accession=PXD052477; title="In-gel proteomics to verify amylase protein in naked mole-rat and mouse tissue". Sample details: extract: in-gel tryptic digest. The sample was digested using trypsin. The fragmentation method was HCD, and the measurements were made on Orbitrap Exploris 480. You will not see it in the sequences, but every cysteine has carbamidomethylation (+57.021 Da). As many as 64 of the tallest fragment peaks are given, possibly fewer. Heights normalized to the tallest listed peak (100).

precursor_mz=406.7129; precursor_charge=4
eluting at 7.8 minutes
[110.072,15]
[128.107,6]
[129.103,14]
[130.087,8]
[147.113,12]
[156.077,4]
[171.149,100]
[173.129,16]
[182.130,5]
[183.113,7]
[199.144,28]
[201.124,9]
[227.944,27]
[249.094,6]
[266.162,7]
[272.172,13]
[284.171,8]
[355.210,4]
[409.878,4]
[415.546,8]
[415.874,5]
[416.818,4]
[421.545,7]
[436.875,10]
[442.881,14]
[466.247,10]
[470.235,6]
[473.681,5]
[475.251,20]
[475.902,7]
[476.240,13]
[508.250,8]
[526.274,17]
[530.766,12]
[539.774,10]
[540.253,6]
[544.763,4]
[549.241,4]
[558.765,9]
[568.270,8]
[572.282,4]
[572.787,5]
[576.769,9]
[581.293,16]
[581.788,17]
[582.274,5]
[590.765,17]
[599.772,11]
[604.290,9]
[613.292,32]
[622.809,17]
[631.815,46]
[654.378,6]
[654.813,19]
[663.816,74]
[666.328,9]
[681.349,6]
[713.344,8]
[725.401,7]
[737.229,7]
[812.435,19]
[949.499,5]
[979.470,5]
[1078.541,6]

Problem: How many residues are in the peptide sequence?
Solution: A total of 15 residues.

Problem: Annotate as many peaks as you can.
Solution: 147.11 -> y1 | 284.17 -> y2 | 355.21 -> y3 | 526.27 -> y5 | 725.40 -> y7 | 812.44 -> y8 | 949.50 -> y9 | 475.25 -> y9 2+ | 1078.54 -> y10 | 539.77 -> y10 2+ | 613.29 -> y11 2+ | 663.82 -> y12 2+ | 442.88 -> y12 3+ | 713.34 -> y13 2+ | 475.90 -> y13 3+ | 199.14 -> b2 | 129.10 -> y1-H2O | 130.09 -> y1-NH3 | 266.16 -> y2-H2O | 466.25 -> y9-H2O 2+ | 530.77 -> y10-H2O 2+ | 581.29 -> y11-CH4SO 2+ | 604.29 -> y11-H2O 2+ | 631.82 -> y12-CH4SO 2+ | 654.81 -> y12-H2O 2+ | 681.35 -> y13-CH4SO 2+ | 171.15 -> a2 | 173.13 -> int VT-CO | 183.11 -> int VT-H2O | 201.12 -> int VT | 110.07 -> imm H

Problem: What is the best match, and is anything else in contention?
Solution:
* VVVTM[+15.9949]EHSAKGNAHK | 99%

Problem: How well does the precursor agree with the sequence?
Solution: Against the calculated m/z of 406.7122, the error is +1.6 ppm.

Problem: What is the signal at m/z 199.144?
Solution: The peak at m/z 199.144 belongs to b2, i.e. the first 2 residues (VV), charge 1+.

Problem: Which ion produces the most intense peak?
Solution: It is a2 at m/z 171.149: the first 2 residues (VV), charge 1+, minus CO.

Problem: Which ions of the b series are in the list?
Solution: b2.